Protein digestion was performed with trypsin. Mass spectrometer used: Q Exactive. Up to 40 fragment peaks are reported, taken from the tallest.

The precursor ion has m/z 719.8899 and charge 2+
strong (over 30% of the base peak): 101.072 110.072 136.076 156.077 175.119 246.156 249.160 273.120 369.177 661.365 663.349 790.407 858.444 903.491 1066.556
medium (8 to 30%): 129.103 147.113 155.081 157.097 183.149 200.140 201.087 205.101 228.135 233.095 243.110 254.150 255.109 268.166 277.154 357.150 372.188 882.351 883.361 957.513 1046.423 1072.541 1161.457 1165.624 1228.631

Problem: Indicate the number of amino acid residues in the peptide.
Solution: Its length is 15 residues.

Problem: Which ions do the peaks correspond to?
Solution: Q immonium = 101.072; y1-H2O = 129.103; y1 = 147.113; a2 = 183.149; b3 = 268.166; y14^2+ = 663.349; y9 = 858.444; y10 = 957.513; y11 = 1072.541; y13 = 1228.631

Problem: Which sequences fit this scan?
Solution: {"LPGVDVGQNGGLGQK": "99%"}
Probably mixed in: GSQVYIEGSLQTR (2+, m/z 719.37): y1 = 175.119; b3 = 273.120; b4 = 372.188; y6 = 661.365; y7 = 790.407; y8 = 903.491; y9 = 1066.556; y10 = 1165.624